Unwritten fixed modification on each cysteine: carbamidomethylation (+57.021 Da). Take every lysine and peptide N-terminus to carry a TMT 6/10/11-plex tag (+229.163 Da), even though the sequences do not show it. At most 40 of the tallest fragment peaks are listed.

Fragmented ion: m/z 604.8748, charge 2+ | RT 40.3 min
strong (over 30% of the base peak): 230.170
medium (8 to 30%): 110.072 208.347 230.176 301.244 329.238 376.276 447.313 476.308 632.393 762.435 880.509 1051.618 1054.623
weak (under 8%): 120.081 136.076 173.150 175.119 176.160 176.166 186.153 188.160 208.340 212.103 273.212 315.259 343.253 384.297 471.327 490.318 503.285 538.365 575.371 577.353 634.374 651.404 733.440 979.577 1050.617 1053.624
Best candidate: VFTGQAK (prob. 0.99)
Theoretical neutral mass: 1207.7331 Da | Precursor error: +1.6 ppm | Bonds covered: 6 of 6 | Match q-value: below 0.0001
Peak labels: 120.081 = Imm-F | 230.170 = intact tag | 301.244 = a1+ | 329.238 = b1+ | 376.276 = y1+ | 447.313 = y2+ | 476.308 = b2+ | 575.371 = y3+ | 577.353 = b3+ | 632.393 = y4+ | 634.374 = b4+ | 733.440 = y5+ | 762.435 = b5+ | 880.509 = y6+

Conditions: Species of origin: Homo sapiens. Proteins were digested with trypsin. The peptide ions were fragmented by HCD; the mass spectrometer was Q Exactive HF.